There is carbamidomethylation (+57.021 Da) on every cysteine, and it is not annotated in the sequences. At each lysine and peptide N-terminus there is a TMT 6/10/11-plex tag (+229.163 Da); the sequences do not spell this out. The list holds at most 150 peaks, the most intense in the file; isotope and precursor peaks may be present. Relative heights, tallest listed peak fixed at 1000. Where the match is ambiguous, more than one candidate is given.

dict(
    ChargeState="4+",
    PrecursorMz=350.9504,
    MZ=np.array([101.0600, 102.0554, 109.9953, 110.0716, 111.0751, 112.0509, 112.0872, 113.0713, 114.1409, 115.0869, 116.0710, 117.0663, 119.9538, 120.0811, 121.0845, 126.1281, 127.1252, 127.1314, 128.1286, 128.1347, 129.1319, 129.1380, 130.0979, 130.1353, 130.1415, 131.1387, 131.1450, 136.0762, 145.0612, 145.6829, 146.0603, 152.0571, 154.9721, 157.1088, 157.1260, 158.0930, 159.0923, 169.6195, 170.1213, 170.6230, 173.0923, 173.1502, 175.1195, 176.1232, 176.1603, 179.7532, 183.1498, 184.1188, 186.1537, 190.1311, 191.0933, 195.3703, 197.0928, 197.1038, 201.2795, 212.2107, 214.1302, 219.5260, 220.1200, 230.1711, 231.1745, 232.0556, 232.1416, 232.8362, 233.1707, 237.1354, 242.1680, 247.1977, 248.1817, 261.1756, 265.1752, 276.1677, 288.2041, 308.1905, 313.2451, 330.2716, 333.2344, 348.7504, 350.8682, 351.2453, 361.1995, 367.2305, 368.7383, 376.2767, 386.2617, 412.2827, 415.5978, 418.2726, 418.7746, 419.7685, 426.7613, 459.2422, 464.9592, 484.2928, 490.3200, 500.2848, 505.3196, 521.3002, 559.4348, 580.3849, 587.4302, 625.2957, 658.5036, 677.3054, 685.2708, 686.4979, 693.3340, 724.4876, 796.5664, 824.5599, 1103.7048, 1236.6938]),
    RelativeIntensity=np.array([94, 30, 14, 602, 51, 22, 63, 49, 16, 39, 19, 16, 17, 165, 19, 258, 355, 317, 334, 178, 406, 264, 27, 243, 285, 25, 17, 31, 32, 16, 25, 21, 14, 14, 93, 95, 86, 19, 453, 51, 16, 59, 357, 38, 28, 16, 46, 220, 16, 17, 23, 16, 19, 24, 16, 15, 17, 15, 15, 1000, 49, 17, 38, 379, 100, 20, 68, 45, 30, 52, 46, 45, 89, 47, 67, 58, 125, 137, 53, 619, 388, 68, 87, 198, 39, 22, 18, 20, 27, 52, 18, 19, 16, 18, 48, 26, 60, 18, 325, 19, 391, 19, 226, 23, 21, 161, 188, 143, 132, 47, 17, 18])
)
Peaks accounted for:
cleaved tag	230.1711
immonium H	110.0716
tag reporter	129.1319
b1	587.4302
y2	361.1995
y1	175.1195
tag reporter	127.1252
tag reporter	128.1286
a1	559.4348
tag reporter	127.1314
tag reporter	130.1415
tag reporter	129.1380
tag reporter	126.1281
tag reporter	130.1353
tag reporter	128.1347
b2	724.4876
y1-NH3	158.0930
immonium W	159.0923
b2^3+	242.1680
immonium R-NH3	112.0872
b3^3+	261.1756
immonium H M+1	111.0751
cleaved tag M+1	231.1745
y1 M+1	176.1232
tag reporter	131.1387
y6	677.3054
tag reporter	131.1450
y1-H2O	157.1088
Suggested sequence: KHGSGDWR
Probability correct: 0.90
Chemical formula: C56[13C]8H99N17[15N]2O16
Theoretical neutral mass: 1399.7726 Da
Precursor error: -0.1 ppm
Explained intensity: 54%
Bond coverage: 5 of 7
Organism: Homo sapiens
Order not fixed by the main ion series: S4-D6

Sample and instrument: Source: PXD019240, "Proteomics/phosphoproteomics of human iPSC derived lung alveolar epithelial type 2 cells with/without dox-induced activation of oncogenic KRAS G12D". The sample analysed here came from Homo sapiens. Experimental condition: strain: iPSC line with NKX2-1 GFP and SFTPC tdTomato reporters; material: iPSC-derived alveolar epithelial type 2 cells; genotype: doxycycline-inducible KRAS G12D in AAVS1; extract: whole proteome; tmt mix: doxycycline vs vehicle. Enzyme used for proteolysis: trypsin. Analysis was carried out on Q Exactive HF-X. Fragment m/z values are singly charged equivalents where a charge could be assigned, and as recorded otherwise.